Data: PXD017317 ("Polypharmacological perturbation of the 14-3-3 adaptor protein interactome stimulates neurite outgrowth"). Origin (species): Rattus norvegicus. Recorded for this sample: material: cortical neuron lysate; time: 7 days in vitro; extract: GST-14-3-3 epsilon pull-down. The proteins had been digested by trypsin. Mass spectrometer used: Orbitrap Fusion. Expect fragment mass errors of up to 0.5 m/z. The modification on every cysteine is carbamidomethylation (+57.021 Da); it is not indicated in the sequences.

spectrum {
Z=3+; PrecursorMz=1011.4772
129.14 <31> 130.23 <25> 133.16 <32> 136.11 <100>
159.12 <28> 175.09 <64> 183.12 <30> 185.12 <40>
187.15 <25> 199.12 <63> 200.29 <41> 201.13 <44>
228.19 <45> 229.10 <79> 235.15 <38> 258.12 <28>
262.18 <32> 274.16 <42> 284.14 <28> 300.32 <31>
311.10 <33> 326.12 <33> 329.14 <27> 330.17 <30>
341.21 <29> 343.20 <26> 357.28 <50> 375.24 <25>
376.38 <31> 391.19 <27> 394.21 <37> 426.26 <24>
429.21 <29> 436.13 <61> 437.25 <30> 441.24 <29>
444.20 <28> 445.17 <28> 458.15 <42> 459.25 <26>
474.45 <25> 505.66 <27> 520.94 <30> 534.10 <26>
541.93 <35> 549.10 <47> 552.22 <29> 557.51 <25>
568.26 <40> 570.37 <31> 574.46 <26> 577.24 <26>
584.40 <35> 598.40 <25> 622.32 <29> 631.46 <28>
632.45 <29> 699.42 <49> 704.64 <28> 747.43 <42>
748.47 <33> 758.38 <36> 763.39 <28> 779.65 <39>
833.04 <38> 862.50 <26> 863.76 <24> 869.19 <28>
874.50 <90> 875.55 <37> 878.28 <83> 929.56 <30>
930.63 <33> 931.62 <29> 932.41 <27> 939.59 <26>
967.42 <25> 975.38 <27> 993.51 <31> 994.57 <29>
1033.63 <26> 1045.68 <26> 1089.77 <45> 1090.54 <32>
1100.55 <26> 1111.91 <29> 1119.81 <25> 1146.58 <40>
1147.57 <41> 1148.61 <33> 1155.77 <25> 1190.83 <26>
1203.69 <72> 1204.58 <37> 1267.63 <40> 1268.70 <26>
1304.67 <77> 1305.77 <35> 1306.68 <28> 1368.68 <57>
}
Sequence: VEQAEFSELNLAAYVTGGCM[Oxidation]VDMQVVR
Chance of being right: 55%
Could also be: VEQAEFSELNLAAYVTGGCMVDM[Oxidation]QVVR [45%]
Too few site-determining ions to place the modification firmly.
Taxon: Rattus norvegicus | Measured neutral mass: 3031.410 Da
Explained peaks (best match):
136.11  immonium Y
874.50  b16-H2O++
229.10  b2
175.09  y1
1368.68  y12
357.28  b3
201.13  a2
747.43  y6
274.16  y2
1147.57  b10
1267.63  y11
833.04  b15++
1148.61  b10 isotope
993.51  y8
632.45  y5
763.39  a7
329.14  a3
1268.70  y11 isotope
1033.63  b9
574.46  b10++
187.15  y3++